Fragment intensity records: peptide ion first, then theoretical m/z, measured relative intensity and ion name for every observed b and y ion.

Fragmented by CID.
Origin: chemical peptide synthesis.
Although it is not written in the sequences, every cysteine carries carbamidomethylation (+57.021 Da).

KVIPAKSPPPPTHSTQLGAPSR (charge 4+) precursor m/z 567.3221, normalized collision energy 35
180.106 1 = y3(2+)
228.171 1 = b2
341.255 7 = b3
359.204 6 = y3
362.739 2 = b7(2+)
364.706 1 = y7(2+)
411.266 5 = b8(2+)
415.230 2 = y8(2+)
430.241 4 = y4
438.307 2 = b4
450.237 3 = y13(3+)
450.935 5 = b13(3+)
458.746 6 = y9(2+)
459.792 5 = b9(2+)
479.945 4 = b14(3+)
482.588 19 = y14(3+)
487.262 23 = y5
508.319 7 = b10(2+)
509.345 16 = b5
513.628 5 = b15(3+)
514.939 100 = y15(3+)
527.275 3 = y10(2+)
543.950 23 = y16(3+)
556.845 11 = b11(2+)
586.648 2 = y17(3+)
594.009 10 = b17(3+)
600.346 10 = y6
607.369 3 = b12(2+)
613.016 4 = b18(3+)
626.326 6 = y12(2+)
636.695 5 = b19(3+)
637.440 41 = b6
642.678 44 = y19(3+)
669.046 3 = b20(3+)
674.852 55 = y13(2+)
675.898 16 = b13(2+)
680.373 10 = y20(3+)
698.057 2 = b21(3+)
713.395 32 = y21(3+)
719.414 8 = b14(2+)
723.378 56 = y14(2+)
724.472 25 = b7
728.405 6 = y7
769.938 3 = b15(2+)
771.905 40 = y15(2+)
815.421 14 = y16(2+)
821.524 1 = b8
829.453 2 = y8
833.967 4 = b16(2+)
916.485 2 = y9
919.020 1 = b18(2+)
963.513 3 = y19(2+)

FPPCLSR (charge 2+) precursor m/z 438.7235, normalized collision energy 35
175.119 2 = y1
245.128 24 = b2
262.151 1 = y2
316.663 26 = y5(2+)
342.181 1 = b3
365.189 57 = y6(2+)
375.235 2 = y3
502.212 2 = b4
535.266 2 = y4
615.296 3 = b5
632.318 100 = y5
702.328 2 = b6
729.371 5 = y6

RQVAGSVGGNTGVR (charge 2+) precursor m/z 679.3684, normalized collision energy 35
274.187 3 = y2
285.167 12 = b2
331.209 11 = y3
380.209 5 = y8(2+)
384.235 21 = b3
432.257 10 = y4
455.272 22 = b4
487.754 10 = y11(2+)
512.294 16 = b5
514.268 10 = b11(2+)
542.778 16 = b12(2+)
546.299 9 = y5
592.313 33 = b13(2+)
599.326 35 = b6
601.318 50 = y13(2+)
603.321 18 = y6
660.342 60 = y7
698.394 51 = b7
755.416 21 = b8
759.411 18 = y8
812.437 40 = b9
846.443 15 = y9
903.464 23 = y10
926.480 23 = b10
974.501 43 = y11
1027.528 29 = b11
1073.570 52 = y12
1084.549 29 = b12
1183.618 86 = b13
1201.628 100 = y13

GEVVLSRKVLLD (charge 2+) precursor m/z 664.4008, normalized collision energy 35
187.071 2 = b2
247.129 11 = y2
286.140 44 = b3
360.213 11 = y3
371.216 5 = b7(2+)
372.242 2 = y6(2+)
385.208 25 = b4
415.758 2 = y7(2+)
435.264 3 = b8(2+)
459.281 5 = y4
472.300 18 = y8(2+)
484.798 40 = b9(2+)
498.292 16 = b5
521.835 32 = y9(2+)
541.340 61 = b10(2+)
571.369 89 = y10(2+)
585.324 17 = b6
587.376 14 = y5
597.882 71 = b11(2+)
635.890 41 = y11(2+)
741.425 22 = b7
743.477 13 = y6
830.509 52 = y7
869.520 33 = b8
943.594 34 = y8
968.589 100 = b9
1042.662 15 = y9
1081.673 13 = b10
1141.730 3 = y10

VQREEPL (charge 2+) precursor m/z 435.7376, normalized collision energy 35
228.134 7 = b2
229.155 80 = y2
321.664 2 = b5(2+)
358.197 2 = y3
370.190 48 = b6(2+)
384.235 3 = b3
386.203 3 = y6(2+)
513.278 6 = b4
642.321 100 = b5
643.341 48 = y5
739.373 2 = b6
771.400 5 = y6

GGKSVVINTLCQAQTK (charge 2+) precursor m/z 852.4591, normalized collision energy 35
248.160 1 = y2
330.177 3 = b4
376.219 3 = y3
429.246 11 = b5
447.256 5 = y4
528.314 18 = b6
565.305 1 = b11(2+)
575.315 5 = y5
629.335 2 = b12(2+)
638.340 10 = y11(2+)
641.398 21 = b7
664.853 1 = b13(2+)
728.882 1 = b14(2+)
731.390 22 = y13(2+)
735.345 21 = y6
755.441 7 = b8
779.406 6 = b15(2+)
795.438 9 = y14(2+)
823.948 100 = y15(2+)
949.477 18 = y8
969.573 11 = b10
1063.520 57 = y9
1129.603 5 = b11
1176.604 58 = y10
1257.662 11 = b12
1275.673 35 = y11
1328.699 9 = b13
1374.741 7 = y12
1456.758 7 = b14
1461.773 10 = y13
1557.805 7 = b15

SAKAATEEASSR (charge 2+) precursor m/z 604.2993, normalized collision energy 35
262.151 3 = y2
287.171 6 = b3
330.172 2 = b7(2+)
349.183 8 = y3
358.208 24 = b4
390.180 1 = y7(2+)
420.220 18 = y4
425.699 4 = y8(2+)
429.246 22 = b5
430.211 5 = b9(2+)
461.217 4 = y9(2+)
525.265 100 = y10(2+)
530.293 24 = b6
549.263 20 = y5
560.783 20 = y11(2+)
659.336 8 = b7
678.305 18 = y6
779.353 51 = y7
788.378 12 = b8
850.390 85 = y8
859.416 3 = b9
921.427 93 = y9
946.448 4 = b10
1033.480 3 = b11
1049.522 2 = y10